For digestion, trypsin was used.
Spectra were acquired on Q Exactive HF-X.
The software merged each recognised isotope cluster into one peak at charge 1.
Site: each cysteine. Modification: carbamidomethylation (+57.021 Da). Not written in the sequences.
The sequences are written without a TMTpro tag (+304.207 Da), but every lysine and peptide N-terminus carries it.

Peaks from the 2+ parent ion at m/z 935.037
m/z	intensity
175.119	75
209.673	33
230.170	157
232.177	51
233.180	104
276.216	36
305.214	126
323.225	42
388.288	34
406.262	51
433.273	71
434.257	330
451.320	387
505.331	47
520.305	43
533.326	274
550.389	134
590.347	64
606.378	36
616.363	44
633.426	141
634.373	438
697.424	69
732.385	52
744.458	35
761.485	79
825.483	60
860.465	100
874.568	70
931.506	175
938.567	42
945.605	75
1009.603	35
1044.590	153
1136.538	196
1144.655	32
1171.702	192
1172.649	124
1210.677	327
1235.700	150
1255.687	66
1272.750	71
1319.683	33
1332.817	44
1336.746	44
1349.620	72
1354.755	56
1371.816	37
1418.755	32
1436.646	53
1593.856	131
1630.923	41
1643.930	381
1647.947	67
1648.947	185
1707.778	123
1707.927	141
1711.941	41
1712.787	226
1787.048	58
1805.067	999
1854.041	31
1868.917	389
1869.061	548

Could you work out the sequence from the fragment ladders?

The precursor at m/z 935.037 with charge 2+ has a neutral mass of 1868.059 Da.

y series read C-terminus first; origin at water plus a proton (19.018):
y1 451.320: +432.302 = K(+304.21)
y2 550.389: +99.069 = V
y3 697.424: +147.035 = M(+15.99)
y4 825.483: +128.059 = Q
y5 938.567: +113.084 = L/I
y6 1009.603: +71.036 = A
y8 1235.700: +226.097 = a gap (could be E + P, in either order)
y9 1336.746: +101.046 = T
What is left from the last y ion to MH+: 532.32 = a gap (could be D + L/I, or E + V, after taking off the terminal +304.21, in either order)

b series, N-terminal end first, starting from the mass of a proton (1.007):
b1 434.257: +433.250 = E with the terminal +304.21
b2 533.326: +99.069 = V
b3 634.373: +101.047 = T
b5 860.465: +226.092 = a gap (could be E + P, in either order)
b6 931.506: +71.041 = A
b7 1044.590: +113.084 = L/I
b8 1172.649: +128.059 = Q
b9 1319.683: +147.034 = M(+15.99)
b10 1418.755: +99.072 = V
Step from the last b ion to MH+ less water: 432.30 = K(+304.21)

Combined: EVT<226.092>ALQM[+15.9949]VK. These steps give only the mass of each gap. L is written for L/I.

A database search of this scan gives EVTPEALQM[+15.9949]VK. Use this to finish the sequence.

226.092: PE, 226.095 by calculation
Its calculated mass is 1868.057 Da, and the precursor gives 1868.059.

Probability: 0.99
Peak labels: 305.21 whole tag, 406.26 a1, 434.26 b1, 451.32 y1, 505.33 a2, 533.33 b2, 550.39 y2, 606.38 a3, 616.36 b3-H2O, 633.43 y3-CH4SO, 634.37 b3, 697.42 y3, 761.49 y4-CH4SO, 825.48 y4, 860.47 b5, 874.57 y5-CH4SO, 931.51 b6, 938.57 y5, 945.61 y6-CH4SO, 1009.60 y6, 1044.59 b7, 1144.66 a8, 1171.70 y8-CH4SO, 1172.65 b8, 1235.70 y8, 1255.69 b9-CH4SO, 1272.75 y9-CH4SO, 1319.68 b9, 1336.75 y9, 1354.76 b10-CH4SO, 1371.82 y10-CH4SO, 1418.76 b10, 1869.06 p